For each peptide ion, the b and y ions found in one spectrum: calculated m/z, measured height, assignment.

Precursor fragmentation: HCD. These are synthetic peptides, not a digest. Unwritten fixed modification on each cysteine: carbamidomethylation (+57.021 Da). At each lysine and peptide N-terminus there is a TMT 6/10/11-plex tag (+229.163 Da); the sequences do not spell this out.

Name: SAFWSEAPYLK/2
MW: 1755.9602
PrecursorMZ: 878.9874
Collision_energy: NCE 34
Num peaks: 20
317.202 26 b1
376.276 60 y1
388.239 47 b2
489.360 26 y2
535.308 63 b3
652.423 6 y3
721.387 29 b4
749.476 100 y4
808.419 19 b5
820.513 41 y5
937.462 48 b6
949.556 14 y6
1008.499 51 b7
1036.588 30 y7
1105.552 2 b8
1222.667 19 y8
1268.615 7 b9
1369.735 9 y9
1381.699 7 b10
1440.772 4 y10

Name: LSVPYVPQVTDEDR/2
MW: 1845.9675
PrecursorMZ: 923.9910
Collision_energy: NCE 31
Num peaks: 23
175.119 20 y1
290.146 8 y2
343.254 22 b1
419.188 20 y3
430.286 34 b2
529.355 79 b3
534.215 2 y4
626.407 2 b4
635.263 3 y5
659.817 2 y11++
789.471 11 b5
888.539 37 b6
959.443 34 y8
1058.511 5 y9
1113.651 3 b8
1212.719 2 b9
1221.575 3 y10
1318.627 100 y11
1417.696 8 y12
1428.794 7 b11
1504.728 22 y13
1557.836 3 b12
1672.863 9 b13

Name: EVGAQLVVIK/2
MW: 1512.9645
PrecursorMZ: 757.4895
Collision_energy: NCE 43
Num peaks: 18
359.213 100 b1
376.276 73 y1
458.281 30 b2
489.360 50 y2
515.303 40 b3
586.340 45 b4
588.428 41 y3
687.497 19 y4
714.398 92 b5
800.581 11 y5
827.482 62 b6
926.551 43 b7
928.639 3 y6
999.676 2 y7
1025.619 18 b8
1056.698 6 y8
1138.703 3 b9
1155.766 4 y9

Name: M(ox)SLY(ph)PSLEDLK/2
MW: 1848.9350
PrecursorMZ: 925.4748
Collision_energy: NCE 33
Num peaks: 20
376.276 46 y1
377.206 30 b1
464.238 14 b2
489.360 100 y2
515.803 2 y7++
577.322 16 b3
604.387 19 y3
637.318 2 y8++
733.429 10 y4
820.351 24 b4
846.513 5 y5
917.404 1 b5
933.545 4 y6
1030.598 56 y7
1117.520 1 b7
1246.563 2 b8
1273.628 9 y8
1361.590 12 b9
1386.712 7 y9
1473.744 10 y10

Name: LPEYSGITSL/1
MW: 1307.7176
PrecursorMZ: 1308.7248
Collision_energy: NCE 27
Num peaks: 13
320.182 2 y3
343.254 91 b1
440.307 4 b2
569.350 40 b3
577.319 3 y6
732.413 42 b4
740.383 4 y7
819.445 35 b5
876.466 27 b6
966.478 100 y9
989.551 77 b7
1090.598 39 b8
1177.630 25 b9

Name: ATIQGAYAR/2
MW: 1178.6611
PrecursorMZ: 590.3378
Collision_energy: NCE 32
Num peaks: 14
175.119 56 y1
246.156 3 y2
301.207 30 b1
402.255 24 b2
515.339 24 b3
537.278 15 y5
643.398 29 b4
665.337 23 y6
700.419 42 b5
771.456 100 b6
778.421 23 y7
879.468 67 y8
934.520 56 b7
1005.557 40 b8

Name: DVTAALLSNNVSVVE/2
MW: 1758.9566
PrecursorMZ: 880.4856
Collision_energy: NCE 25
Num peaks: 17
148.060 4 y1
247.129 57 y2
346.197 9 y3
433.229 22 y4
444.266 4 b2
545.313 9 b3
616.350 17 b4
687.387 43 b5
800.472 91 b6
847.416 4 y8
913.556 100 b7
1000.588 26 b8
1114.631 9 b9
1228.673 13 b10
1327.742 26 b11
1414.774 4 b12
1513.842 4 b13

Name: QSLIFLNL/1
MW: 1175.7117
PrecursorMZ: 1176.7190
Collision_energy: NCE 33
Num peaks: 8
246.145 2 y2
358.229 28 b1
445.261 43 b2
558.345 97 b3
671.429 100 b4
818.497 71 b5
931.581 31 b6
1045.624 14 b7

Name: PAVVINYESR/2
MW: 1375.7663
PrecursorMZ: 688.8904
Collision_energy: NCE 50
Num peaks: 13
175.119 62 y1
262.151 79 y2
391.194 10 y3
398.260 95 b2
497.328 100 b3
554.257 7 y4
596.397 65 b4
668.300 4 y5
709.481 13 b5
781.384 4 y6
823.524 6 b6
880.452 3 y7
979.521 2 y8

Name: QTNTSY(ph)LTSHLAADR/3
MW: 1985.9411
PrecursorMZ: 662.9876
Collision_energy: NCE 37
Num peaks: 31
175.119 79 y1
290.146 7 y2
341.685 40 y6++
358.229 22 b1
361.183 21 y3
385.201 27 y7++
432.220 97 y4
435.725 17 y8++
459.276 16 b2
492.267 9 y9++
545.304 100 y5
573.319 40 b3
613.782 5 y10++
674.367 53 b4
682.363 51 y6
707.822 19 y12++
721.829 7 b10++
761.399 45 b5
769.395 64 y7
778.371 5 b11++
813.890 4 b12++
815.367 3 y14++
870.443 57 y8
906.922 6 b14++
983.527 21 y9
1004.429 29 b6
1117.513 12 b7
1218.561 4 b8
1226.557 8 y10
1305.593 3 b9
1313.589 3 y11

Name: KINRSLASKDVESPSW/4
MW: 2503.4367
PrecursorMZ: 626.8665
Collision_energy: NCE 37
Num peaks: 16
205.097 30 y1
292.129 25 y2
389.182 27 y3
407.781 1 b3++
476.214 6 y4
485.832 4 b4++
562.705 4 b9+++
585.890 2 b6++
601.047 97 b10+++
634.070 16 b11+++
677.084 100 b12+++
706.095 83 b13+++
738.446 5 b14+++
767.456 39 b15+++
901.067 3 b10++
1058.638 2 b13++

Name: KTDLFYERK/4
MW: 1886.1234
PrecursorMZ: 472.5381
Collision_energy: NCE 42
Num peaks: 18
266.692 7 y2++
294.218 3 b1++
331.213 1 y3++
344.742 2 b2++
376.276 41 y1
402.255 100 b3++
412.745 3 y4++
458.797 27 b4++
486.279 3 y5++
504.626 1 b8+++
532.331 23 b5++
542.821 27 y6++
613.863 5 b6++
650.859 6 y8++
678.384 5 b7++
803.503 2 b3
916.587 1 b4
1199.662 1 y7